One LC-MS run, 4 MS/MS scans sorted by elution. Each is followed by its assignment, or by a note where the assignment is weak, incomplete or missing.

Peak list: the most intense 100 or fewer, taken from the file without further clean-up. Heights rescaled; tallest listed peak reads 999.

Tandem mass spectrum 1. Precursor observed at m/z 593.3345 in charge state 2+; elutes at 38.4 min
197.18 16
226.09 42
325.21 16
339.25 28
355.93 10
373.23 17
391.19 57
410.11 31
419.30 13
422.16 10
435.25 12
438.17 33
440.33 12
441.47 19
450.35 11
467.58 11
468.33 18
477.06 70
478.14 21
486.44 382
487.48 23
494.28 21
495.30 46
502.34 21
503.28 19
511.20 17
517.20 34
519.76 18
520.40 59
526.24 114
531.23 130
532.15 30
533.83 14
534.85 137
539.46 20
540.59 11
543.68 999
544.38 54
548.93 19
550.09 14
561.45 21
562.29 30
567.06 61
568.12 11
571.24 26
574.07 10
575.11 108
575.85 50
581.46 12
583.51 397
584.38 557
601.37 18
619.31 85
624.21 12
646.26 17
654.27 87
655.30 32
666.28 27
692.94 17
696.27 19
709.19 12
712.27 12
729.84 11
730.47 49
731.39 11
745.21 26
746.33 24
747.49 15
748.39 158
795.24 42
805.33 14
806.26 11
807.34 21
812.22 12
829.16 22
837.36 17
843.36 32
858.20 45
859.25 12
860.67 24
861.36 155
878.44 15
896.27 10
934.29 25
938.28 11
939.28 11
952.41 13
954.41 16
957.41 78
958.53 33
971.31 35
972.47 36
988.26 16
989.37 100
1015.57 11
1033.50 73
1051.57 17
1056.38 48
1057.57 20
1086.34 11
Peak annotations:
543.68: y9++
584.38: prec-H2O++
486.44: y8-H2O++
748.39: y6+
861.36: y7+
534.85: y9-H2O++
989.37: y8+
619.31: y5+
1033.50: b9+
520.40: y4+
391.19: y3+
730.47: y6-H2O+
495.30: y8++
795.24: b7+
972.47: y8-NH3+
438.17: b4+
843.36: y7-H2O+
410.11: a4+
666.28: b6+
502.34: y4-H2O+
731.39: y6-H2O+ M+1
Interpretation: VPQIEVETHK(+6.02)
Confidence: confident, 99%

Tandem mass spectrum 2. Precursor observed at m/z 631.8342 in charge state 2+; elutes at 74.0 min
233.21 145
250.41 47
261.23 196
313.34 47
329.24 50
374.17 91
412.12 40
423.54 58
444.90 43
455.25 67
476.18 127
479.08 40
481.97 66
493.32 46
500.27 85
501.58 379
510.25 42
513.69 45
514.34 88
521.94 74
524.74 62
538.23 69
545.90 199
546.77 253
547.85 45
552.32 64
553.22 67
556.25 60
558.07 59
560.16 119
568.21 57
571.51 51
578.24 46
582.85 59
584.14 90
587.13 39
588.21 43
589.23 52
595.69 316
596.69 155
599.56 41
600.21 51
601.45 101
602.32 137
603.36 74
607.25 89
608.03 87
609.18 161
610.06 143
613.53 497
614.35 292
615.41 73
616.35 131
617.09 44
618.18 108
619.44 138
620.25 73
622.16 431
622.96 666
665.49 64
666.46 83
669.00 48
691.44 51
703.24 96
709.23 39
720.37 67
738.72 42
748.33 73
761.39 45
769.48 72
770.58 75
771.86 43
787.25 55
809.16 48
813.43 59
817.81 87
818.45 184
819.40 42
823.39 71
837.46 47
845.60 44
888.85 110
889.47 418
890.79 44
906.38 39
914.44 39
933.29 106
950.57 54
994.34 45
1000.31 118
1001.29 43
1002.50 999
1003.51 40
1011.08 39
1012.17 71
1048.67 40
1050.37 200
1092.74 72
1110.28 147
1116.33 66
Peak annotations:
1002.50: y8+
622.96: prec-H2O++
889.47: y7+
501.58: y8++
261.23: b2+
818.45: y6+
233.21: a2+
476.18: y3+
560.16: b5+
703.24: y5+
374.17: b3+
769.48: b7-H2O+
950.57: b8+
589.23: y4+
313.34: y2+
819.40: y6+ M+1
1003.51: y8+ M+1
Interpretation: FLLADNLYC(+57.02)K(+6.02)
Confidence: confident, 99%

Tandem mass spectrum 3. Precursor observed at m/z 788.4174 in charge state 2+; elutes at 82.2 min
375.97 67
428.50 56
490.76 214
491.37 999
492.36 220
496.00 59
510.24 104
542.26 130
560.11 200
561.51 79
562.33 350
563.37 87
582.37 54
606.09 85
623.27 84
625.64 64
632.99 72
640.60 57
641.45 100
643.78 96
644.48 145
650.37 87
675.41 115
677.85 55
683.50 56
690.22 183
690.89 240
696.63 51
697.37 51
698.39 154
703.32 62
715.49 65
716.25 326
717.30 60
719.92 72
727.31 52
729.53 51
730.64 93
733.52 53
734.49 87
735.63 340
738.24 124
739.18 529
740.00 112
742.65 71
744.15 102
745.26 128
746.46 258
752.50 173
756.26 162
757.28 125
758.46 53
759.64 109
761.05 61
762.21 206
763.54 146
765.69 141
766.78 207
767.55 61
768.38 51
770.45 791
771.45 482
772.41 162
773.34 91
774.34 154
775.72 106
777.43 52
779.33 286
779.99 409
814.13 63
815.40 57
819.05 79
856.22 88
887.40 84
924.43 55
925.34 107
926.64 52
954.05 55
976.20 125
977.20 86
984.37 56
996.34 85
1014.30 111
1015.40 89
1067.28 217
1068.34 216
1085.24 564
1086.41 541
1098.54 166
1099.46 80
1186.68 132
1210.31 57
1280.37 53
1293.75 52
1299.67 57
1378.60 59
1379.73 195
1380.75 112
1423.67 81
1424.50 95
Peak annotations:
491.37: y4+ or b4+
1085.24: y9+ or b9+
779.99: prec-NH3++
562.33: y5+
779.33: prec-H2O++
1067.28: b9-H2O+ or y9-H2O+
762.21: y7+
745.26: y7-NH3+
675.41: y6+
1014.30: b8+
925.34: y8+
1015.40: b8+ M+1
650.37: y11++
563.37: y5+ M+1
996.34: b8-H2O+
1423.67: b12+
632.99: b5-H2O+
375.97: y3-H2O+
814.13: b6+
1299.67: y11+
Interpretation: FELTC(+57.02)YSLAPQIK(+6.02)
Confidence: confident, 99%

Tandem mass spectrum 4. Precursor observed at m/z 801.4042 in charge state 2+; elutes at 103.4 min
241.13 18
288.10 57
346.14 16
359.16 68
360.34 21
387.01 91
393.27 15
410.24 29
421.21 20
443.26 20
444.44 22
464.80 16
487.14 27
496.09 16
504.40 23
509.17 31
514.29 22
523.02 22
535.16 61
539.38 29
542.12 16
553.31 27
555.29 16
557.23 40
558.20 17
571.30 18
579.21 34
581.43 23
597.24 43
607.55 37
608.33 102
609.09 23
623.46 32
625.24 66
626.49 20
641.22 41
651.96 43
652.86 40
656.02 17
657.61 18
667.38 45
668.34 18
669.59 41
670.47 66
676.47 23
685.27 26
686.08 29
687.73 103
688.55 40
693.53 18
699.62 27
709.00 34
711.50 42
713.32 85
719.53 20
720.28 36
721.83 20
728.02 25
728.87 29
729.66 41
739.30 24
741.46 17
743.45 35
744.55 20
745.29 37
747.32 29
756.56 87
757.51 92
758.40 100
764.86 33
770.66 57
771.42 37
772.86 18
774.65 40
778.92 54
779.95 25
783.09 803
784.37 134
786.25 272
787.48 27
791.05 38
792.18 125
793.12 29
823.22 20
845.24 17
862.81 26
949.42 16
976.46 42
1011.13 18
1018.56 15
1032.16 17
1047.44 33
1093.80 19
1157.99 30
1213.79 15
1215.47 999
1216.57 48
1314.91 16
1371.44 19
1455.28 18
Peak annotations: none
Interpretation: no reliable match

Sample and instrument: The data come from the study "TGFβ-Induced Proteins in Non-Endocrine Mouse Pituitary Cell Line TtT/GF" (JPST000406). The sample was prepared from Mus musculus. TtT/GF cells SILAC-labelled (light Arg/Lys vs 13C6 Arg/Lys); vehicle (light) mixed with TGFβ or SB431542 (heavy) samples; proteins fractionated into about 24 fractions; LC-MS/MS on LTQ Orbitrap. Recorded for this sample: strain: TtT/GF; material: cultured cells; silac mix: vehicle (light) and SB431542 TGFβ receptor I inhibitor (heavy); fraction: fraction 10. Digestion was done with trypsin. The measurements were made on LTQ Orbitrap. Fragment tolerance: 0.5 m/z.